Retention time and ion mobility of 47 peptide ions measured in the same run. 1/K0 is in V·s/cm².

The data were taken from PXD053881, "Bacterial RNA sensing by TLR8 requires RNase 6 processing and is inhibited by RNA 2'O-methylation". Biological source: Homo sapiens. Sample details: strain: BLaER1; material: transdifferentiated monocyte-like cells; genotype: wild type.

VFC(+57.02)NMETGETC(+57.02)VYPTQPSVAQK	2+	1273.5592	56.2	1.279
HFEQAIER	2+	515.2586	10.4	0.856
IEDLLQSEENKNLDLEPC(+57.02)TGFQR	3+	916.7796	70.8	0.971
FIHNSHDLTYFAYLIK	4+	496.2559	74.3	0.772
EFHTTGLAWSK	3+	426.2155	37.8	0.754
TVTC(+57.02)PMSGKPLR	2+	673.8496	18.4	0.954
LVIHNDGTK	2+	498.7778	7.3	0.845
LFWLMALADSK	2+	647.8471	89.8	0.951
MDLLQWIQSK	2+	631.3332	86.5	0.926
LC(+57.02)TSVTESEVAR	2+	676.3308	26.8	0.948
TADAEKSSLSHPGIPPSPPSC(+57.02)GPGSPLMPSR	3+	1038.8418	42.2	1.194
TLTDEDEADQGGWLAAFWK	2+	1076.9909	89.5	1.194
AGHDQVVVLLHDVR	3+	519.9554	44.6	0.837
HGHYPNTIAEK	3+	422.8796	6.8	0.757
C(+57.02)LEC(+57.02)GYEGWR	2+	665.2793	40.8	0.940
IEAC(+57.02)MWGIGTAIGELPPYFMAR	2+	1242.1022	92.7	1.304
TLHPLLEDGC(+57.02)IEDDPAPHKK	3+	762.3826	35.4	0.978
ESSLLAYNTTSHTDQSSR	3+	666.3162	27.7	0.870
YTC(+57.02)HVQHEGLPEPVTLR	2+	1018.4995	38.4	1.178
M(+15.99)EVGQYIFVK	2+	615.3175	54.3	0.910
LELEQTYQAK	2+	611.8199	31.0	0.922
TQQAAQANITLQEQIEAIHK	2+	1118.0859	57.7	1.318
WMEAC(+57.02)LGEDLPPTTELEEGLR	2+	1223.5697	84.4	1.252
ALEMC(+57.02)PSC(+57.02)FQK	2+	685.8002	43.7	0.942
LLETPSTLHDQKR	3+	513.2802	16.5	0.770
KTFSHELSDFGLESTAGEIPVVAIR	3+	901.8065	80.5	0.982
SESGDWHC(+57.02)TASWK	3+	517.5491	27.2	0.771
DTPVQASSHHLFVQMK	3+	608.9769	40.1	0.878
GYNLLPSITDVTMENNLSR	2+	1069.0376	84.3	1.213
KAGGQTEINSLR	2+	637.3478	10.7	0.927
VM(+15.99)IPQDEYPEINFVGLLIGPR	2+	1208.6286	93.6	1.283
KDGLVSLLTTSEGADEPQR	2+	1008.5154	61.0	1.144
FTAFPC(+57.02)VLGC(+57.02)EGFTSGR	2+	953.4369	79.4	1.125
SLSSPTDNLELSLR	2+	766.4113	65.5	1.037
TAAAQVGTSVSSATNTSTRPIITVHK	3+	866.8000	41.1	1.044
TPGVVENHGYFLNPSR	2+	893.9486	44.9	1.126
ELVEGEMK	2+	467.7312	17.9	0.810
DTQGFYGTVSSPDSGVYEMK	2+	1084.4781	65.5	1.191
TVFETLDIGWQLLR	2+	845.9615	91.9	1.066
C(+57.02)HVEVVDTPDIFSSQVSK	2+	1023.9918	62.5	1.159
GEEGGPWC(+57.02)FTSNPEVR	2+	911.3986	61.4	1.050
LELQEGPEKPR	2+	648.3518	17.9	0.933
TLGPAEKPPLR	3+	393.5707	20.3	0.785
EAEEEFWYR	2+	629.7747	51.5	0.918
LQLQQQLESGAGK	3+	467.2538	42.5	0.771
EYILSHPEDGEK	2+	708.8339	20.8	0.970
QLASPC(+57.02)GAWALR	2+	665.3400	55.5	0.954